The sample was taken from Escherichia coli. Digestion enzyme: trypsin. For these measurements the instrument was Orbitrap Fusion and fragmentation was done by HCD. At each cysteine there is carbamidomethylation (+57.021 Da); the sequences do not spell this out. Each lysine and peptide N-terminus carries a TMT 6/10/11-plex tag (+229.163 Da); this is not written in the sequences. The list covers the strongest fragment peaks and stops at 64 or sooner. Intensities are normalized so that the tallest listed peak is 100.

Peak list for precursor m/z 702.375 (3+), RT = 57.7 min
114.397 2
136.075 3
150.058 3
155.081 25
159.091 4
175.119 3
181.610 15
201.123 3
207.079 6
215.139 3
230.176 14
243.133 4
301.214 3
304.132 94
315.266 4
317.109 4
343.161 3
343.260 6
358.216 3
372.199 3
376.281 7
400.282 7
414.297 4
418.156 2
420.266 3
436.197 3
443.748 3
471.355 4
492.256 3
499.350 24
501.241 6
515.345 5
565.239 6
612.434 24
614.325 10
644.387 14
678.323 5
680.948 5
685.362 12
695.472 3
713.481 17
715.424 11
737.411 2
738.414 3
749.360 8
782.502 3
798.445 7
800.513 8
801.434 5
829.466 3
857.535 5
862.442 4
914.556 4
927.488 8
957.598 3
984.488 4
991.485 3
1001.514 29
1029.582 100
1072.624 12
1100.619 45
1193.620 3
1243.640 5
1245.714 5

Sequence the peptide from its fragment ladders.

The 3+ precursor ion, m/z 702.375, has neutral mass 2104.103 Da.

y-ion series, C-terminus onward, starting at 19.018 (water plus a proton):
y1 175.119: +156.101 = R
y3 436.197: +261.078 = tentatively C(+57.02) + T, or M(+15.99) + N, order unknown
y4 565.239: +129.042 = E
y5 678.323: +113.084 = L/I
y6 749.360: +71.037 = A
y7 862.442: +113.082 = L/I
y8 991.485: +129.043 = E
Whole peptide (MH+) minus the last y ion: 1113.63 = a gap that this step does not resolve

From the N-terminus, the b series, with one proton (1.007) as its origin:
b2 414.297: +413.290 = tentatively A + L/I, after taking off the terminal +229.16, order unknown
b3 515.345: +101.048 = T
b4 644.387: +129.042 = E
b5 715.424: +71.037 = A
b6 829.466: +114.042 = N
b8 1001.514: +172.048 = tentatively D + G, order unknown
b10 1243.640: +242.126 = tentatively E + L/I, order unknown

Between the cleavages of b 1001.514 and y 991.485, by the precursor mass: 113.12 = L/I

These singly charged ions give only part of the sequence: [413.290 Da]TEAN[172.048 Da]LELALE[261.078 Da]R. Any L could be I.

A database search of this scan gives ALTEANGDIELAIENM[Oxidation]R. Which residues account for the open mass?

[TMT6plex]-AL weighs 413.284, for the gap of 413.290.
GD weighs 172.048, for the gap of 172.048.
NM[Oxidation] weighs 261.078, for the gap of 261.078.
Whole peptide: calculated 2104.067 Da, measured 2104.103.

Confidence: good, 90%
Explained peaks: 175.119 y1 | 436.197 y3 | 565.239 y4 | 678.323 y5 | 749.360 y6 | 862.442 y7 | 991.485 y8 | 414.297 b2 | 515.345 b3 | 644.387 b4 | 715.424 b5 | 829.466 b6 | 1001.514 b8 | 1243.640 b10 | 372.199 y3-64 | 501.241 y4-64 | 614.325 y5-64 | 685.362 y6-64 | 798.445 y7-64 | 927.488 y8-64 | 984.488 b8-17